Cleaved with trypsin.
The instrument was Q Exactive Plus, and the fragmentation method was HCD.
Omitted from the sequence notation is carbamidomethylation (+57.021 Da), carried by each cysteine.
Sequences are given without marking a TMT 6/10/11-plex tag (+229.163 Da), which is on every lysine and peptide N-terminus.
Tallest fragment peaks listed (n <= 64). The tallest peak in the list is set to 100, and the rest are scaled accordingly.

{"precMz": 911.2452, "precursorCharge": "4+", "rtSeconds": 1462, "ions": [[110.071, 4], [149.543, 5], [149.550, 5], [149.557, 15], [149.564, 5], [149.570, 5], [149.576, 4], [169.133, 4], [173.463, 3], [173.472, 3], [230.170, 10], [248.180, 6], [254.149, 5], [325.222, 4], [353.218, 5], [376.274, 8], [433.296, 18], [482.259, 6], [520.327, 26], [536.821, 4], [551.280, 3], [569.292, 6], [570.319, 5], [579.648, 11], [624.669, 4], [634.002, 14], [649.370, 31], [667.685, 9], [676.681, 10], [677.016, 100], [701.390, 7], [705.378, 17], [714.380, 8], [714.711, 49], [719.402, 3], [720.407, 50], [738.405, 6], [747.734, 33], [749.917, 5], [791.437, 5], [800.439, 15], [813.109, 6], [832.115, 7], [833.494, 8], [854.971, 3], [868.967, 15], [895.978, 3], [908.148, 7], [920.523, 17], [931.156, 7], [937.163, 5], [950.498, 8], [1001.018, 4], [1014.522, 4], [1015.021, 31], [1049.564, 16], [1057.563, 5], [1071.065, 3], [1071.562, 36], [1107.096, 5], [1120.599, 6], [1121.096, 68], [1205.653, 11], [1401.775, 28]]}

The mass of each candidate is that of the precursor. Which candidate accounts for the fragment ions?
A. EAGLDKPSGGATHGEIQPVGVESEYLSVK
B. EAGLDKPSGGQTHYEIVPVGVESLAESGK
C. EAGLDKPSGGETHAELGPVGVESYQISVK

Final answer: B, EAGLDKPSGGQTHYEIVPVGVESLAESGK. Totals of matched b and y ions: 5 for A, 28 for B and 4 for C.

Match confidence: 99%
Fragment annotation:
* 110.071 = imm H
* 230.170 = tag ion
* 254.149 = int. PVG
* 353.218 = int. VPVG
* 376.274 = y1
* 433.296 = y2
* 482.259 = int. PVGVE
* 520.327 = y3
* 536.821 = b6++
* 569.292 = int. PVGVES
* 579.648 = b13+++
* 634.002 = b14+++
* 649.370 = y4
* 677.016 = b15+++
* 701.390 = y12++
* 714.711 = b16+++
* 720.407 = y5
* 747.734 = b17+++
* 749.917 = b11++
* 791.437 = b12-H2O++
* 800.439 = b12++
* 813.109 = b19+++
* 832.115 = b20+++
* 833.494 = y6
* 868.967 = b13++
* 908.148 = b22+++
* 920.523 = y7
* 937.163 = b23+++
* 950.498 = b14++
* 1015.021 = b15++
* 1049.564 = y8
* 1071.562 = b16++
* 1121.096 = b17++
* 1205.653 = y10
* 1401.775 = y12